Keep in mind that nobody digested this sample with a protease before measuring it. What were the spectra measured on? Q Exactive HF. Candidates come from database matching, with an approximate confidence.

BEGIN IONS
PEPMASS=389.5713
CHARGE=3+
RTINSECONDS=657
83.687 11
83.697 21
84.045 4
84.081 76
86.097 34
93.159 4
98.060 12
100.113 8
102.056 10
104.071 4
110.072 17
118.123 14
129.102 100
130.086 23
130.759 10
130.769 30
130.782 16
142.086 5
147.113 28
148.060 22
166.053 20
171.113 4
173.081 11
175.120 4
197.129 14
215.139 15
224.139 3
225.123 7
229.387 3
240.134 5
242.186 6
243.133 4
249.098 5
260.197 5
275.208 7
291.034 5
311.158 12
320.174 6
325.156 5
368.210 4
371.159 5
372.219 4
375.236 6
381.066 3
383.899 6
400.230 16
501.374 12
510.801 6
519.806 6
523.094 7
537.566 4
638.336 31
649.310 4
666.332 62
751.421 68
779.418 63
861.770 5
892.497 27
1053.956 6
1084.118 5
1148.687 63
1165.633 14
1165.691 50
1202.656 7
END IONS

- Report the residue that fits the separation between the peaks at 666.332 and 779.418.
  Here the gap is 113.086, a match for leucine or isoleucine (L/I) with its residue mass of 113.084.

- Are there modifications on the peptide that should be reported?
  Modifications to report: none.

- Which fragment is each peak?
  84.045 is imm E-H2O, 84.081 is imm K-NH3, 86.097 is imm L/I, 102.056 is imm E, 110.072 is imm H, 129.102 is y1-H2O, 130.086 is y1-NH3, 147.113 is y1, 275.208 is y2, 325.156 is b5-NH3 2+, 375.236 is y6-H2O 2+, 383.899 is prec-NH3 3+, 400.230 is b3, 501.374 is y4, 510.801 is b8 2+, 519.806 is y8 2+, 638.336 is a5, 649.310 is b5-NH3, 666.332 is b5, 751.421 is a6, 779.418 is b6, 892.497 is b7

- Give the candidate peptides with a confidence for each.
  KRDEHLLKK (confidence 99%)

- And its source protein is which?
  Importin subunit alpha-4 (KPNA3, O00505), residues 40 to 48.